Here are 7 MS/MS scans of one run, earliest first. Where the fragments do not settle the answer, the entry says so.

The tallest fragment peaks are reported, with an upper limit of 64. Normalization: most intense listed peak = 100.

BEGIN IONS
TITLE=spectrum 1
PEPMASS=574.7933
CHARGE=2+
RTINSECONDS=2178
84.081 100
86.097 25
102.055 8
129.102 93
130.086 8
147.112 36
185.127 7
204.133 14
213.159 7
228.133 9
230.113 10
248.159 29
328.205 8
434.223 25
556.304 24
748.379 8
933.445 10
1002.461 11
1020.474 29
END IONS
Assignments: 147.112 y1 +K, 248.159 y2 +T, 434.223 y4 +GE, 933.445 y8, 1020.474 y9 +S, 1002.461 b9, 129.102 y1-H2O, 130.086 y1-NH3, 84.081 immonium K-NH3, 86.097 immonium L/I, 102.055 immonium E
Call: KSEEQIGETK
Estimated probability: 0.99
Precursor mass error: -0.0 ppm
Share of listed intensity explained: 81%
Bond coverage: 5 of 9
Residues whose order the peaks leave open: E3-I6, G7-E8

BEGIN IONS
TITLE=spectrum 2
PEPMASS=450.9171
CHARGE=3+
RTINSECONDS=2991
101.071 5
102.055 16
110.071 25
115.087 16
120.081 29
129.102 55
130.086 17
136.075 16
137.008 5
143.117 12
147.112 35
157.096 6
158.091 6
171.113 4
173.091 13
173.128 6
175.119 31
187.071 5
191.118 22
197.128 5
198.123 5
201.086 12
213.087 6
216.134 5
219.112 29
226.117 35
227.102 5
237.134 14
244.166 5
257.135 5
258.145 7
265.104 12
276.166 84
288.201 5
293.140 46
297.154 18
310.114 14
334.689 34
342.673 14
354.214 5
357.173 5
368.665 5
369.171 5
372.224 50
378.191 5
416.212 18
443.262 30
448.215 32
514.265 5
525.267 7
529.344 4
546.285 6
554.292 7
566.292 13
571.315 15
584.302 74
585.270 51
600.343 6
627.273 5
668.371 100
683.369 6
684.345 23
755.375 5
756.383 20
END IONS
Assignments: 147.112 y1 +K, 372.224 y3 +PQ, 443.262 y4 +A, 571.315 y5 +Q, 668.371 y6 +P, 334.689 y6 2+, 216.134 b2 +SK, 416.212 b4 +AE, 257.135 b5 2+ +P, 584.302 b6 +A, 683.369 b7 +V, 129.102 y1-H2O, 130.086 y1-NH3, 258.145 y2-NH3, 354.214 y3-H2O, 554.292 y5-NH3, 198.123 b2-H2O, 566.292 b6-H2O, 297.154 internal-PQA, 101.071 immonium Q, 102.055 immonium E
Call: SKAEPAVPQAPQK
Estimated probability: 0.99
Precursor mass error: -0.6 ppm
Share of listed intensity explained: 44%
Bond coverage: 9 of 12
Residues whose order the peaks leave open: S1-K2, A3-E4, P11-Q12
Probably co-isolated: FAVHGDTR (2+), giving 175.119 y1, 219.112 b2, 276.166 y2, 448.215 y4, 585.270 y5, 684.345 y6, 755.375 y7

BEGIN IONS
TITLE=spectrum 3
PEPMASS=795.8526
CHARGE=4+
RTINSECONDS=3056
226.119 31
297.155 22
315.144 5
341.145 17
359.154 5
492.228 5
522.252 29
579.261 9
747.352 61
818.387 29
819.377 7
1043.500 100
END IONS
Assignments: 492.228 y4, 579.261 y5 +S, 747.352 y7 +PA, 818.387 y8 +A, 1043.500 y10 +PQ, 522.252 y10 2+, 341.145 b4-H3PO4, 226.119 internal-PQ, 297.155 internal-APQ, 359.154 internal-TEQ
Call: AGET[+79.9663]PSEEKKGEGDAATEQAAPQAPASSEEK
Estimated probability: 0.20
Close rivals: AGETPS[+79.9663]EEKKGEGDAATEQAAPQAPASSEEK [0.20]; AGETPSEEKKGEGDAAT[+79.9663]EQAAPQAPASSEEK [0.20]; anything else [0.40]
The peaks do not settle the modification site.

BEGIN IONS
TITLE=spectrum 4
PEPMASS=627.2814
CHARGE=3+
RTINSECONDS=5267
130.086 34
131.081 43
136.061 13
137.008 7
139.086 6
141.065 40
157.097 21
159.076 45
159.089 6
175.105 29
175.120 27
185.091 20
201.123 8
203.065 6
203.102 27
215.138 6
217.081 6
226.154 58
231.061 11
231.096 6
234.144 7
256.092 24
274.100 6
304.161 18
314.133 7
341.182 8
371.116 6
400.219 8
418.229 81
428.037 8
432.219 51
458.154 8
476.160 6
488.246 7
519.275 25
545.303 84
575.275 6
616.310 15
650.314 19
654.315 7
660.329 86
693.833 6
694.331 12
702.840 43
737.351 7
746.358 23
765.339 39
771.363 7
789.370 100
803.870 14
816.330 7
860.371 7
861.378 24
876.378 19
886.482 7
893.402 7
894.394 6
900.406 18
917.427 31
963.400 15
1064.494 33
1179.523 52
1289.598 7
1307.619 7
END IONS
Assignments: 175.120 y1 +R, 304.161 y2 +E, 432.219 y3 +Q, 545.303 y4 +L, 660.329 y5 +D, 789.370 y6 +E, 917.427 y7 +Q, 1064.494 y8 +F, 1179.523 y9 +D, 1307.619 y10 +K, 654.315 y10 2+, 702.840 y11 2+ +P, 746.358 y12 2+ +S, 803.870 y13 2+ +D, 861.378 y14 2+ +D, 159.076 b2 +GT, 274.100 b3 +D, 476.160 b5 +DS, 816.330 b8 +PKD, 963.400 b9 +F, 771.363 y6-H2O, 900.406 y7-NH3, 1289.598 y10-H2O, 693.833 y11-H2O 2+, 694.331 y11-NH3 2+, 737.351 y12-H2O 2+, 141.065 b2-H2O, 256.092 b3-H2O, 371.116 b4-H2O, 458.154 b5-H2O, 131.081 a2, 157.097 internal-SP-CO, 185.091 internal-SP, 203.065 internal-DS, 217.081 internal-TD, 226.154 internal-PK, 231.061 internal-DD, 341.182 internal-PKD, 488.246 internal-PKDF, 616.310 internal-PKDFQ
Call: GTDDSPKDFQEDLQER
Estimated probability: 0.99
Precursor mass error: -0.4 ppm
Share of listed intensity explained: 72%
Bond coverage: 14 of 15
Residues whose order the peaks leave open: G1-T2
Probably co-isolated: TTELKLEATQDMTPSSK (3+), giving 203.102 b2, 234.144 y2, 418.229 y4, 519.275 y5, 650.314 y6, 765.339 y7, 886.482 b8, 893.402 y8

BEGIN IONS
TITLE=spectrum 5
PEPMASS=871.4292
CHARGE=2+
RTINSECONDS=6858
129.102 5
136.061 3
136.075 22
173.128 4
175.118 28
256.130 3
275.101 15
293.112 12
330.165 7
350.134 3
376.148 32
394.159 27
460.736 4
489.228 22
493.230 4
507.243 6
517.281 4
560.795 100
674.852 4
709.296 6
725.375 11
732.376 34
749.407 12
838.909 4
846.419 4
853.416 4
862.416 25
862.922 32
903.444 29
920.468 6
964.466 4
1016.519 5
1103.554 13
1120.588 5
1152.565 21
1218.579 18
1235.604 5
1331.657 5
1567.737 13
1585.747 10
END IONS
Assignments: 175.118 y1 +R, 749.407 y6, 920.468 y8 +GN, 460.736 y8 2+, 517.281 y9 2+ +L, 1120.588 y10 +S, 560.795 y10 2+, 1235.604 y11 +D, 674.852 y12 2+ +L, 725.375 y13 2+ +T, 293.112 b2 +[+42.0106]-SY, 394.159 b3 +T, 507.243 b4 +L, 709.296 b6 +DS, 1567.737 b14, 732.376 y6-NH3, 846.419 y7-NH3, 903.444 y8-NH3, 1016.519 y9-NH3, 1103.554 y10-NH3, 1218.579 y11-NH3, 1331.657 y12-NH3, 275.101 b2-H2O, 376.148 b3-H2O, 489.228 b4-H2O, 862.416 p-H2O 2+, 862.922 p-NH3 2+, 256.130 internal-PSA, 330.165 internal-TLD, 493.230 internal-YTLD, 136.075 immonium Y
Call: [+42.0106]-SYTLDSLGNPSAYRR
Estimated probability: 0.99
Precursor mass error: +0.4 ppm
Share of listed intensity explained: 90%
Bond coverage: 8 of 14
Residues whose order the peaks leave open: S1-Y2, G8-N9, P10-R14

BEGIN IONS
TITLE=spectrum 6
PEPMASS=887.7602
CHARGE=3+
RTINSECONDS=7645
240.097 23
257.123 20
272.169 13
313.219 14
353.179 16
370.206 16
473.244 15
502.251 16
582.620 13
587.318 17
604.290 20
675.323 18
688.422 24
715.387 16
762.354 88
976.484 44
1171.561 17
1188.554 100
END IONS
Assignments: 272.169 y2 +PR, 473.244 y4 +SN, 604.290 y5 +M, 675.323 y6 +A, 762.354 y7 +S, 976.484 y9 +TL, 1188.554 y11 +PD, 257.123 b2 +QQ, 370.206 b3 +L, 715.387 b6 +PTF, 240.097 b2-NH3, 353.179 b3-NH3, 587.318 internal-PTFLQ
Call: QQLPTFLQQM[+15.9949]QNPDTLSAMSNPR
Estimated probability: 0.90
Precursor mass error: -3.7 ppm
Share of listed intensity explained: 83%
Bond coverage: 10 of 22
Residues whose order the peaks leave open: P4-F6, L7-N12, P13-D14, T15-L16, S20-N21, P22-R23

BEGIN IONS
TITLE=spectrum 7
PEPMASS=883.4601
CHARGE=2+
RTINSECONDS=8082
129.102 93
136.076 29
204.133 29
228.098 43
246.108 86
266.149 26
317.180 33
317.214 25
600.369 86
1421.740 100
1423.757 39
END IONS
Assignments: 204.133 y2 +GK, 317.214 y3 +L, 600.369 y6 +PSV, 1421.740 y14, 246.108 b3 +TSG, 129.102 y1-H2O, 228.098 b3-H2O
Call: TSGVPSGFNFTAPSVLGK
Estimated probability: 0.90
Precursor mass error: +0.6 ppm
Share of listed intensity explained: 78%
Bond coverage: 5 of 17
Residues whose order the peaks leave open: T1-G3, P5-A12, P13-V15, G17-K18

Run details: Species listed for the study: Macaca mulatta and Rattus norvegicus. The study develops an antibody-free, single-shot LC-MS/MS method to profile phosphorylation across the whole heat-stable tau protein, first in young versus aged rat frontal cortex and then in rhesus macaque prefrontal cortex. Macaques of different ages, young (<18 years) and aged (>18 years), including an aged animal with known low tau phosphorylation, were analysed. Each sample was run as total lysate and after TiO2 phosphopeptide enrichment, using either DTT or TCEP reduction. Sample details: material: dorsolateral prefrontal cortex; time: 7 years of age; age group: young; extract: heat-stable fraction, total lysate (unenriched). Enzyme: trypsin. Instrument used: Q Exactive.